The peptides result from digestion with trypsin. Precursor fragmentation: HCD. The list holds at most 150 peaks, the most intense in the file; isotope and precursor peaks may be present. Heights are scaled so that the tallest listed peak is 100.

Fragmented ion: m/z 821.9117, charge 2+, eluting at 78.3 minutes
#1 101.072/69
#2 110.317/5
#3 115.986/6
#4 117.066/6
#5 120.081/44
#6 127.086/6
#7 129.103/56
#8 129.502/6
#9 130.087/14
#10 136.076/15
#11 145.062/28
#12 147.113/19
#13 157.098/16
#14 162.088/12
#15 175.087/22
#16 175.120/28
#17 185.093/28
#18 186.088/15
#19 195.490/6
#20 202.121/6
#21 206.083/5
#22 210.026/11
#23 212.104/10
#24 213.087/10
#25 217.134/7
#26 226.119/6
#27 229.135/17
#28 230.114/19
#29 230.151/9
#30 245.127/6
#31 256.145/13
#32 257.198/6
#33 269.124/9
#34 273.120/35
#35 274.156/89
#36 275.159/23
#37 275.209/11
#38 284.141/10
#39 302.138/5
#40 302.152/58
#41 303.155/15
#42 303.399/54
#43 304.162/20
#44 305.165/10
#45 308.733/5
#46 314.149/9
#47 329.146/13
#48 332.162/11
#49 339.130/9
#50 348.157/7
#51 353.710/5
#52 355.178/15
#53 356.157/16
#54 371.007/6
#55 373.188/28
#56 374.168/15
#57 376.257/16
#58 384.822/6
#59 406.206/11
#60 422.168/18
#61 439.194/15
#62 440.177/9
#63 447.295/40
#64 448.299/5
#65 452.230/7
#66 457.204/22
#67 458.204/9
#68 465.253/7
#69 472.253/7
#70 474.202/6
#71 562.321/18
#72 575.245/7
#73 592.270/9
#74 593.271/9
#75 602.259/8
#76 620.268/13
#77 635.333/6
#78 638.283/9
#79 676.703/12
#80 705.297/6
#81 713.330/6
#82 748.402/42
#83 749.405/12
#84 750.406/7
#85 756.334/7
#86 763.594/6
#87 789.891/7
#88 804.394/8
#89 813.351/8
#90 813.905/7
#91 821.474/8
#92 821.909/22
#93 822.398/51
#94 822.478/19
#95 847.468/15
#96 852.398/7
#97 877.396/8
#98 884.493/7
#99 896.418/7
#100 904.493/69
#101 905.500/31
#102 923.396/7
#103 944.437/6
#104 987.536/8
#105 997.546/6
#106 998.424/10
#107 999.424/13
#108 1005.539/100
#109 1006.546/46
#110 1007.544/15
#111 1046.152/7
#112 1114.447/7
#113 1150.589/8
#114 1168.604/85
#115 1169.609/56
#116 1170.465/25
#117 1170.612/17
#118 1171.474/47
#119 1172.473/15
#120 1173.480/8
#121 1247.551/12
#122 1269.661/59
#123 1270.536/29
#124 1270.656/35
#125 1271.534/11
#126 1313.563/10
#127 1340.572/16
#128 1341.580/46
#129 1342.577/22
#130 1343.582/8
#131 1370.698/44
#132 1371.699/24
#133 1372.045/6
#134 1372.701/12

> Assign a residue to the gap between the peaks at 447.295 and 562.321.
Difference 115.026, in line with aspartate (D) (residue mass 115.027).

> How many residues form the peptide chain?
Number of residues: 15.

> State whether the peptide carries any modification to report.
None.

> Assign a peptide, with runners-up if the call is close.
SGQTTYTGVWDATKK
Probability correct: 99%

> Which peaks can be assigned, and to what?
1005.54 = y(9), 1168.60 = y(10), 904.49 = y(8), 101.07 = Imm-Q, 1269.66 = y(11), 129.10 = y(1)-H2O, 1169.61 = y(10) isotope, 1006.55 = y(9) isotope, 1370.70 = y(12), 748.40 = y(6), 447.30 = y(4), 1270.66 = y(11) isotope, 273.12 = b(3), 905.50 = y(8) isotope, 145.06 = b(2), 1371.70 = y(12) isotope, 821.91 = prec++, 457.20 = b(5)-H2O, 147.11 = y(1), 562.32 = y(5), 1170.61 = y(10) 2nd isotope, 356.16 = b(4)-H2O, 376.26 = y(3), 374.17 = b(4), 136.08 = Imm-Y, 847.47 = y(7), 1007.54 = y(9) 2nd isotope, 130.09 = y(1)-NH3, 620.27 = b(6)-H2O, 749.41 = y(6) isotope, 1372.70 = y(12) 2nd isotope, 275.21 = y(2), 638.28 = b(6), 458.20 = internal GVWD, 987.54 = y(9)-H2O, 1150.59 = y(10)-H2O, 750.41 = y(6) 2nd isotope, 117.07 = a(2), 635.33 = y(11)++, 474.20 = internal WDAT, 257.20 = y(2)-H2O, 245.13 = a(3), 448.30 = y(4) isotope

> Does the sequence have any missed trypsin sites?
Missed cleavage count: 1; located after K14.

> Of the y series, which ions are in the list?
y1, y2, y3, y4, y5, y6, y7, y8, y9, y10, y11 and y12.

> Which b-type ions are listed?
b2, b3, b4 and b6.

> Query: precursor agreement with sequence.
The calculated m/z equals 821.9072; accordingly, the error equals +5.5 ppm.